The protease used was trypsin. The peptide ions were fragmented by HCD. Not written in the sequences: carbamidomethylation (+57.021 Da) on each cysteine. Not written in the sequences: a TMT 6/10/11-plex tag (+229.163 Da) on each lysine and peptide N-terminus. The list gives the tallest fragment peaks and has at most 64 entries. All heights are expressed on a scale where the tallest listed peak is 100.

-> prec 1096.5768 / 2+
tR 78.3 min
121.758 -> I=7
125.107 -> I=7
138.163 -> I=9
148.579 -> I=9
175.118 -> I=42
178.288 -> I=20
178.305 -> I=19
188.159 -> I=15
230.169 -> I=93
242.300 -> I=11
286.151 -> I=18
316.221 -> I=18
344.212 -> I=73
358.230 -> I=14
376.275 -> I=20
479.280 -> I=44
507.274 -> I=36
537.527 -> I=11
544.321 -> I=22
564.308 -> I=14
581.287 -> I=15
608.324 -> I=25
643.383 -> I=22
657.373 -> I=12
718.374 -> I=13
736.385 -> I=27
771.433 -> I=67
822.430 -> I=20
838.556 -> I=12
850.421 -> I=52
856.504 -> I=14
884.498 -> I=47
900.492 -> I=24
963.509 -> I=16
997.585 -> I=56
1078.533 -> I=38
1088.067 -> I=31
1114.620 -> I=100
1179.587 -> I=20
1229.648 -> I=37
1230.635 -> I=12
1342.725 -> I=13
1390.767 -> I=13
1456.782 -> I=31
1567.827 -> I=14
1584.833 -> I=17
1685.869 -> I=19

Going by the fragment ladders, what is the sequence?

The precursor, m/z 1096.5768 with charge state 2+, has neutral mass 2191.139 Da.

Take water plus a proton (19.018) as the start and read the y series from the C-terminus:
y1 175.118: +156.100 = R
y? 544.321: +369.203 = a gap that this step does not resolve
y? 643.383: +99.062 = V
y? 900.492: +257.109 = a gap that fits A + W, or E + Q (order open)
y? 1114.620: +214.128 = a gap that fits L/I + T (order open)
y? 1229.648: +115.028 = D
y? 1342.725: +113.077 = L/I
y? 1456.782: +114.057 = N
y? 1584.833: +128.051 = Q
y? 1685.869: +101.036 = T
MH+ - last y ion: 506.28 = a gap that fits N + Y, after taking off the terminal +229.16 (order open)

For the b series, read from the N-terminus and start from a proton (1.007):
b1 344.212: +343.205 = N with the terminal +229.16
b2 507.274: +163.062 = Y
b3 608.324: +101.050 = T
b4 736.385: +128.061 = Q
b5 850.421: +114.036 = N
b6 963.509: +113.088 = L/I
b7 1078.533: +115.024 = D
b8 1179.587: +101.054 = T

From b 1179.587, y 900.492 and the neutral mass: 113.07 = L/I

Reading, N- to C-terminus: NYTQNLDTL{257.109}V{369.203}R (unresolved stretches are given as masses). Leu and Ile weigh the same, so both are written L.

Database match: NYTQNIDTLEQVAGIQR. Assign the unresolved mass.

The gap of 257.109 is EQ, calculated 257.101.
The gap of 369.203 is AGIQ, calculated 369.201.
Peptide mass: 2191.144 Da (calculated).

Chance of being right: 0.99
Fragment ions: y1 175.118, cleaved tag 230.169, y2-NH3 286.151, a1 316.221, b1 344.212, a2 479.280, b2 507.274, y5 544.321, b3 608.324, y6 643.383, b4-H2O 718.374, b4 736.385, a5 822.430, b5 850.421, y8 900.492, b6 963.509, b7 1078.533, precursor-NH3^2 1088.067, y10 1114.620, b8 1179.587, y11 1229.648, y12 1342.725, y13 1456.782, y14-NH3 1567.827, y14 1584.833, y15 1685.869